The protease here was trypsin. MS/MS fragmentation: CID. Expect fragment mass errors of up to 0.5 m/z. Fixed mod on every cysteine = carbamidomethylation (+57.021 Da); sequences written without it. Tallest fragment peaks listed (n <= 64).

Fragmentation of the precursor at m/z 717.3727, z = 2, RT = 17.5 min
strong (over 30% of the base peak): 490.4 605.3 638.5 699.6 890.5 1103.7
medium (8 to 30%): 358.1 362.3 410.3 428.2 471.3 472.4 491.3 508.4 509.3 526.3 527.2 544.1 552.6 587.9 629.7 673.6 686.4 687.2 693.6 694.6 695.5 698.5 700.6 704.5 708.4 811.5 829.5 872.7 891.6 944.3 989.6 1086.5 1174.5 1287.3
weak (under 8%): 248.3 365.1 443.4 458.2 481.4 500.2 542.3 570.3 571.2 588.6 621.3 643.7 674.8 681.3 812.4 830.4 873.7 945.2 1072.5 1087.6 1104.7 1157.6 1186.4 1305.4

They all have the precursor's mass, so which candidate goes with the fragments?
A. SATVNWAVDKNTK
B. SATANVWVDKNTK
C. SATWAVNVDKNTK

Candidate B, SATANVWVDKNTK.

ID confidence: 99%
Annotated peaks:
  248.3 y2
  362.3 y3
  428.2 b5-NH3
  472.4 y4-H2O
  490.4 y4
  491.3 y4 isotope
  526.3 b6-H2O
  527.2 b6-NH3
  587.9 y10^2
  605.3 y5
  638.5 y11^2
  686.4 y6-H2O
  704.5 y6
  708.4 parent-H2O^2
  811.5 b8-H2O
  829.5 b8
  830.4 b8 isotope
  890.5 y7
  891.6 y7 isotope
  989.6 y8
  1072.5 b10
  1086.5 y9-NH3
  1087.6 y9-NH3 isotope
  1103.7 y9
  1104.7 y9 isotope
  1157.6 y10-NH3